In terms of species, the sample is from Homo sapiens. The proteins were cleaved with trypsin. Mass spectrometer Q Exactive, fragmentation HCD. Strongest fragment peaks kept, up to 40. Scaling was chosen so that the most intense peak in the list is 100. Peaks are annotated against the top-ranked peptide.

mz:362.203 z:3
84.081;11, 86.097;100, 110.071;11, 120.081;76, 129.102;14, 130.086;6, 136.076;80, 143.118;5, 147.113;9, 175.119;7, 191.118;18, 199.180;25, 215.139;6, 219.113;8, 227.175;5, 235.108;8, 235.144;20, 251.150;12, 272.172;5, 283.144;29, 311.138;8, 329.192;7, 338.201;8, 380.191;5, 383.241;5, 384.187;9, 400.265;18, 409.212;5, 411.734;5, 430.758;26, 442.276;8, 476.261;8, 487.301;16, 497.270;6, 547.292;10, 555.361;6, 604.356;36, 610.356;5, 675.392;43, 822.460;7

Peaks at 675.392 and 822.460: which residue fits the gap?
The match is phenylalanine (F): gap 147.068, residue mass 147.068.

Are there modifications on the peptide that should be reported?
None.

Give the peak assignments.
147.11,y1 +K
400.27,y3 +PR
604.36,y5 +GF
675.39,y6 +A
338.20,y6++
822.46,y7 +F
411.73,y7++
129.10,y1-H2O
130.09,y1-NH3
383.24,y3-NH3
235.14,a2
191.12,int. FA-CO
219.11,int. FA
283.14,int. YF-CO
311.14,int. YF
84.08,immonium K-NH3
120.08,immonium F
136.08,immonium Y

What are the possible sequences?
VYFAGFPRK
Match confidence: 0.99